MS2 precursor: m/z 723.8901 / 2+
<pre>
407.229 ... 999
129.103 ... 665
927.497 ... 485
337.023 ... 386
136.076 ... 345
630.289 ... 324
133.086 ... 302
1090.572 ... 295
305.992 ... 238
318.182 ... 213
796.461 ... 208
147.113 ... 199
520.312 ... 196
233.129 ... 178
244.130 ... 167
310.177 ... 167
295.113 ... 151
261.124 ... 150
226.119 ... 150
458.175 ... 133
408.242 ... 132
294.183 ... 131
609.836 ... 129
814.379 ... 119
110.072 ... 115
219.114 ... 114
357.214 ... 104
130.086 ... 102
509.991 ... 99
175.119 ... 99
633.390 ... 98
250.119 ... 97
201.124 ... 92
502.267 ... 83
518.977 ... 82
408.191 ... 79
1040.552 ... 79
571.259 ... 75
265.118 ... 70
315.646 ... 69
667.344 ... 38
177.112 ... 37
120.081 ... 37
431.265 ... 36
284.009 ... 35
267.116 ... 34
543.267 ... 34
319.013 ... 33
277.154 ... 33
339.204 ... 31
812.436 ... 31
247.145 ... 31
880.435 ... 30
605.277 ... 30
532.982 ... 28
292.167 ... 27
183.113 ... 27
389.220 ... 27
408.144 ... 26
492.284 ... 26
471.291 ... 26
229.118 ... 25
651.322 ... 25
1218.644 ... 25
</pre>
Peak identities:
mz,ion
147.11,y1+ +K
310.18,y2+ +Y
407.23,y3+ +P
520.31,y4+ +L
633.39,y5+ +I
796.46,y6+ +Y
927.50,y7+ +M
1090.57,y8+ +Y
1218.64,y9+ +K
609.84,y9++
667.34,y10++ +D
229.12,b2+ +LD
357.21,b3+ +K
651.32,b5+ +YM
814.38,b6+ +Y
1040.55,b8+ +IL
129.10,y1-H2O+
130.09,y1-NH3+
292.17,y2-H2O+
389.22,y3-H2O+
339.20,b3-H2O+
502.27,b4-H2O+
201.12,a2+
233.13,internal PY-CO
244.13,internal DK
261.12,internal PY
267.12,internal YM-CO
277.15,internal YI
295.11,internal YM
458.18,internal YMY
571.26,internal YMYI
136.08,immonium Y
Top candidate: LDKYMYILPYK
Certainty: 99%
Other contenders: nothing close
Modifications: none | Monoisotopic mass: 1445.7629 Da | Precursor error: +1.9 ppm | Share of listed intensity explained: 63% | Backbone bonds with an ion: 10 of 10 | Protein match: Beta-1,4-galactosyltransferase 6 (B4GALT6, Q9UBX8) | Location: 253-263 | Protein's organism: Homo sapiens | Precursor neutral mass: 1445.766 Da

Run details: The analysed material came from Homo sapiens. Proteolysis: trypsin. Precursors were fragmented using HCD.